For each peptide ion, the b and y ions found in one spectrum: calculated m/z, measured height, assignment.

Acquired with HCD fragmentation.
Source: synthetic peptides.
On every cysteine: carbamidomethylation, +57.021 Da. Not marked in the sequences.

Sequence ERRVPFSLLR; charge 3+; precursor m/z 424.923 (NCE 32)
mass=175.119;height=100 (y1)
mass=221.630;height=31 (b3²⁺)
mass=288.203;height=21 (y2)
mass=366.724;height=11 (y6²⁺)
mass=401.287;height=20 (y3)
mass=436.741;height=25 (b7²⁺)
mass=488.319;height=79 (y4)
mass=493.283;height=29 (b8²⁺)
mass=549.825;height=20 (b9²⁺)
mass=635.388;height=36 (y5)
mass=732.440;height=42 (y6)
mass=831.509;height=9 (y7)

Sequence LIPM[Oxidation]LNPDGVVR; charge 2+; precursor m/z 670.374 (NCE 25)
mass=227.175;height=2 (b2)
mass=557.290;height=100 (y10²⁺)
mass=642.357;height=3 (y6)
mass=756.400;height=1 (y7)
mass=869.484;height=2 (y8)
mass=1113.572;height=5 (y10)

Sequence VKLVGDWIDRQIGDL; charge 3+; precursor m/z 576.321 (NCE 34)
mass=132.102;height=100 (y1)
mass=228.171;height=49 (b2)
mass=247.129;height=46 (y2)
mass=304.150;height=10 (y3)
mass=341.255;height=41 (b3)
mass=399.729;height=4 (b7²⁺)
mass=417.234;height=4 (y4)
mass=440.323;height=13 (b4)
mass=497.345;height=3 (b5)
mass=591.835;height=10 (b10²⁺)
mass=612.372;height=20 (b6)
mass=655.864;height=33 (b11²⁺)
mass=701.394;height=17 (y6)
mass=712.406;height=8 (b12²⁺)
mass=740.917;height=4 (b13²⁺)
mass=798.431;height=89 (b14²⁺)
mass=816.421;height=87 (y7)
mass=911.535;height=4 (b8)
mass=929.505;height=17 (y8)
mass=1026.562;height=3 (b9)
mass=1115.584;height=2 (y9)
mass=1182.663;height=3 (b10)
mass=1287.633;height=2 (y11)
mass=1310.722;height=3 (b11)

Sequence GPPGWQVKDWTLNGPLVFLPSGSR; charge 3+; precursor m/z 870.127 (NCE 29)
mass=155.081;height=21 (b2)
mass=175.119;height=4 (y1)
mass=252.134;height=6 (b3)
mass=309.156;height=6 (b4)
mass=319.172;height=2 (y3)
mass=382.208;height=2 (y7²⁺)
mass=406.204;height=4 (y4)
mass=495.235;height=10 (b5)
mass=503.257;height=83 (y5)
mass=536.811;height=13 (y10²⁺)
mass=565.322;height=2 (y11²⁺)
mass=616.341;height=36 (y6)
mass=623.294;height=8 (b6)
mass=626.809;height=2 (b11²⁺)
mass=683.351;height=1 (b12²⁺)
mass=722.362;height=14 (b7)
mass=740.373;height=3 (b13²⁺)
mass=763.410;height=100 (y7)
mass=768.883;height=4 (b14²⁺)
mass=817.410;height=2 (b15²⁺)
mass=850.457;height=4 (b8)
mass=862.478;height=43 (y8)
mass=873.952;height=3 (b16²⁺)
mass=923.486;height=1 (b17²⁺)
mass=944.010;height=3 (y17²⁺)
mass=965.484;height=4 (b9)
mass=975.562;height=11 (y9)
mass=993.544;height=3 (y18²⁺)
mass=1057.573;height=3 (y19²⁺)
mass=1072.615;height=32 (y10)
mass=1129.636;height=30 (y11)
mass=1150.613;height=2 (y20²⁺)
mass=1179.124;height=1 (y21²⁺)
mass=1227.650;height=15 (y22²⁺)
mass=1243.679;height=21 (y12)
mass=1252.611;height=6 (b11)
mass=1356.763;height=4 (y13)
mass=1365.695;height=7 (b12)
mass=1457.811;height=4 (y14)
mass=1479.738;height=6 (b13)
mass=1536.759;height=4 (b14)
mass=1643.890;height=1 (y15)
mass=1758.917;height=2 (y16)

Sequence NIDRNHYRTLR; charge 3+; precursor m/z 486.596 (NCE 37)
mass=175.119;height=100 (y1)
mass=228.134;height=11 (b2)
mass=273.180;height=6 (y4²⁺)
mass=288.203;height=15 (y2)
mass=354.711;height=30 (y5²⁺)
mass=375.686;height=15 (b6²⁺)
mass=389.251;height=49 (y3)
mass=423.241;height=32 (y6²⁺)
mass=480.262;height=43 (y7²⁺)
mass=499.262;height=19 (b4)
mass=535.268;height=13 (b8²⁺)
mass=558.313;height=4 (y8²⁺)
mass=585.792;height=34 (b9²⁺)
mass=613.305;height=36 (b5)
mass=750.364;height=23 (b6)

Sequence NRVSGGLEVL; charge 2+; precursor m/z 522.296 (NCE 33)
mass=132.102;height=10 (y1)
mass=231.170;height=13 (y2)
mass=271.151;height=2 (b2)
mass=342.693;height=2 (b7²⁺)
mass=370.220;height=1 (b3)
mass=407.214;height=2 (b8²⁺)
mass=457.252;height=2 (b4)
mass=514.273;height=1 (b5)
mass=571.295;height=17 (b6)
mass=684.379;height=28 (b7)
mass=813.421;height=100 (b8)
mass=912.490;height=8 (b9)

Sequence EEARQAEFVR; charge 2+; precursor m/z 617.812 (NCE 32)
mass=175.119;height=37 (y1)
mass=259.092;height=5 (b2)
mass=274.187;height=4 (y2)
mass=407.688;height=2 (b7²⁺)
mass=421.256;height=18 (y3)
mass=453.251;height=2 (y7²⁺)
mass=481.222;height=2 (b8²⁺)
mass=486.231;height=5 (b4)
mass=488.770;height=100 (y8²⁺)
mass=550.298;height=6 (y4)
mass=553.291;height=22 (y9²⁺)
mass=614.289;height=2 (b5)
mass=621.336;height=13 (y5)
mass=685.326;height=3 (b6)
mass=749.394;height=14 (y6)
mass=814.369;height=17 (b7)
mass=961.437;height=12 (b8)
mass=1060.506;height=11 (b9)

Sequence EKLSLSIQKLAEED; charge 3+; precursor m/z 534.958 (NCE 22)
mass=134.045;height=100 (y1)
mass=258.145;height=4 (b2)
mass=263.087;height=22 (y2)
mass=386.234;height=7 (b7²⁺)
mass=392.130;height=7 (y3)
mass=416.706;height=15 (y7²⁺)
mass=450.263;height=2 (b8²⁺)
mass=463.167;height=4 (y4)
mass=473.248;height=17 (y8²⁺)
mass=570.853;height=4 (b10²⁺)
mass=571.345;height=13 (b5)
mass=576.251;height=7 (y5)
mass=606.372;height=24 (b11²⁺)
mass=658.377;height=28 (b6)
mass=670.893;height=65 (b12²⁺)
mass=704.346;height=26 (y6)
mass=735.414;height=93 (b13²⁺)
mass=771.461;height=11 (b7)
mass=832.405;height=37 (y7)
mass=899.520;height=11 (b8)
mass=945.489;height=4 (y8)

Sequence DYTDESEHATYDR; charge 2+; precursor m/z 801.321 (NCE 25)
mass=175.119;height=37 (y1)
mass=279.098;height=32 (b2)
mass=290.146;height=10 (y2)
mass=380.145;height=17 (b3)
mass=453.209;height=20 (y3)
mass=489.717;height=4 (y8²⁺)
mass=495.172;height=13 (b4)
mass=554.257;height=56 (y4)
mass=611.752;height=26 (y10²⁺)
mass=624.215;height=15 (b5)
mass=625.294;height=46 (y5)
mass=662.276;height=100 (y11²⁺)
mass=711.247;height=7 (b6)
mass=743.808;height=77 (y12²⁺)
mass=762.353;height=56 (y6)
mass=840.289;height=6 (b7)
mass=891.396;height=24 (y7)
mass=977.348;height=24 (b8)
mass=978.428;height=49 (y8)
mass=1048.385;height=22 (b9)
mass=1107.470;height=18 (y9)
mass=1149.433;height=13 (b10)
mass=1222.497;height=24 (y10)
mass=1312.496;height=2 (b11)
mass=1323.545;height=15 (y11)
mass=1427.523;height=14 (b12)

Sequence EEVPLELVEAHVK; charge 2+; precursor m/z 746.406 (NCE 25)
mass=147.113;height=3 (y1)
mass=246.181;height=2 (y2)
mass=259.092;height=30 (b2)
mass=358.161;height=13 (b3)
mass=383.240;height=2 (y3)
mass=454.277;height=3 (y4)
mass=567.830;height=100 (y10²⁺)
mass=583.320;height=6 (y5)
mass=617.364;height=19 (y11²⁺)
mass=682.388;height=9 (y6)
mass=697.340;height=3 (b6)
mass=795.472;height=9 (y7)
mass=810.424;height=2 (b7)
mass=924.515;height=9 (y8)
mass=1037.599;height=4 (y9)
mass=1134.652;height=67 (y10)
mass=1233.720;height=3 (y11)

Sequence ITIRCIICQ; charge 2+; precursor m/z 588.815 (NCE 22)
mass=147.076;height=46 (y1)
mass=215.139;height=6 (b2)
mass=307.107;height=97 (y2)
mass=379.223;height=3 (b6²⁺)
mass=420.191;height=16 (y3)
mass=435.765;height=4 (b7²⁺)
mass=481.749;height=2 (y7²⁺)
mass=484.324;height=4 (b4)
mass=515.780;height=15 (b8²⁺)
mass=532.273;height=3 (y8²⁺)
mass=644.355;height=2 (b5)
mass=693.306;height=2 (y5)
mass=757.439;height=26 (b6)
mass=849.407;height=5 (y6)
mass=870.523;height=100 (b7)
mass=962.491;height=9 (y7)
mass=1030.554;height=38 (b8)
mass=1063.539;height=4 (y8)